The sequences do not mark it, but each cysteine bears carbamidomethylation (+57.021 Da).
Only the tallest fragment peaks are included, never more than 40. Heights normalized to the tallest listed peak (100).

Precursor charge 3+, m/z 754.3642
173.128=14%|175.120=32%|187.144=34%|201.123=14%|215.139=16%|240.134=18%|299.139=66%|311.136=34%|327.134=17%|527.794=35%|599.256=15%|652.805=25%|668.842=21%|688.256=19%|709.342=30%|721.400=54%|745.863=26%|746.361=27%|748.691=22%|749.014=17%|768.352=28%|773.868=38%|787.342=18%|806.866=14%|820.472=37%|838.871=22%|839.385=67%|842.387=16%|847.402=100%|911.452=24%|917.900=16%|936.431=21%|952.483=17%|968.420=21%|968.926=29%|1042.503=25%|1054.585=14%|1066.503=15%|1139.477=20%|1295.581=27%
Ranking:
1. (-17.03)-QAQEKFELSENCSERPGLR - 90%
Molecular formula: C94H149N29O34S
Theoretical neutral mass: 2260.0542 Da
Error: +7.3 ppm
Bonds covered: 7 of 18
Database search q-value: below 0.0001
Source protein: Dynactin subunit 1 (DCTN1, Q14203)
Protein positions: 625-643
Protein's organism: Homo sapiens
Precursor neutral mass: 2260.071 Da
Identified fragments:
173.128=14% = unassigned|175.120=32% = y1|187.144=34% = unassigned|201.123=14% = unassigned|215.139=16% = unassigned|240.134=18% = unassigned|299.139=66% = unassigned|311.136=34% = b3|327.134=17% = unassigned|527.794=35% = unassigned|599.256=15% = unassigned|652.805=25% = y11++|668.842=21% = unassigned|688.256=19% = unassigned|709.342=30% = y12++|721.400=54% = unassigned|745.863=26% = unassigned|746.361=27% = unassigned|748.691=22% = unassigned|749.014=17% = unassigned|768.352=28% = unassigned|773.868=38% = y13++|787.342=18% = unassigned|806.866=14% = unassigned|820.472=37% = unassigned|838.871=22% = unassigned|839.385=67% = unassigned|842.387=16% = unassigned|847.402=100% = y14++|911.452=24% = y15++|917.900=16% = unassigned|936.431=21% = unassigned|952.483=17% = unassigned|968.420=21% = unassigned|968.926=29% = unassigned|1042.503=25% = unassigned|1054.585=14% = unassigned|1066.503=15% = unassigned|1139.477=20% = unassigned|1295.581=27% = unassigned

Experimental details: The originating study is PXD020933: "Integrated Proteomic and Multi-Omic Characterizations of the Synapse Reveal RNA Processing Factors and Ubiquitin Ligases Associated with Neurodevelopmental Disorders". Species in the dataset: Homo sapiens and Mus musculus. Sample conditions: strain: hiPSC-derived induced neurons; material: induced neurons; time: 3 weeks; extract: postsynaptic density fraction. Peptides were generated by digestion with trypsin. These are HCD spectra acquired on Q Exactive.